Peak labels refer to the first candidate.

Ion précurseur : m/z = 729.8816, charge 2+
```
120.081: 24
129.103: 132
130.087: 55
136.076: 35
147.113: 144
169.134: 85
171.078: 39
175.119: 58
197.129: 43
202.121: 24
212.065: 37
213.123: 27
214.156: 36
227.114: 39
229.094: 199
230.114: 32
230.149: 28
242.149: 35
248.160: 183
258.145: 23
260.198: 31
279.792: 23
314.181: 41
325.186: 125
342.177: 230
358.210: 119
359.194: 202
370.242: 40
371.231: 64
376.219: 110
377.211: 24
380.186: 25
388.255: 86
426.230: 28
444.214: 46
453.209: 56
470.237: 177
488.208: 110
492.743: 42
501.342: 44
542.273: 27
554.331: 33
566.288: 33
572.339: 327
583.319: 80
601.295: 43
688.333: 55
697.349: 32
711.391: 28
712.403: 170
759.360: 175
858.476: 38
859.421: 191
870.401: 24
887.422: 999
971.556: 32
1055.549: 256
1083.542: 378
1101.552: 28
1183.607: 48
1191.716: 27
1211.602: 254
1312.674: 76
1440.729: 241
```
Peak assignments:
129.103  y1-18
130.087  y1-17
147.113  y1
169.134  internal-PV-28
197.129  internal-PV
202.121  internal-QT-28
227.114  b2-17
230.114  internal-QT
230.149  y2-18
248.160  y2
325.186  internal-QPV
358.210  y3-18
359.194  y3-17
376.219  y3
377.211  y7-18(2+)
380.186  b7(2+)
444.214  b8(2+)
488.208  b4
492.743  b9(2+)
542.273  b10(2+)
554.331  y5-18
572.339  y5
601.295  b5
688.333  b6
759.360  b7
858.476  y8
859.421  a8
870.401  b8-17
887.422  b8
971.556  y9
1055.549  a10
1083.542  b10
1183.607  a11
1211.602  b11
Top candidate: SREDLSAQPVQTK
Probability: 99%
Mods: none
Formula: C60H103N19O23
Theoretical neutral mass: 1457.7474 Da
Precursor mass error: +0.8 ppm
Matched intensity: 68%
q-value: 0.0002
Source protein: Tight junction protein 1 (TJP1, Q07157)
Order not fixed by the main ion series: S1-D4

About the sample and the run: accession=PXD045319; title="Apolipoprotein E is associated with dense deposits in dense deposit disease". The material is from Homo sapiens. Experimental condition: material: laser-microdissected glomeruli (FFPE kidney biopsy). The peptides come from proteins digested with trypsin.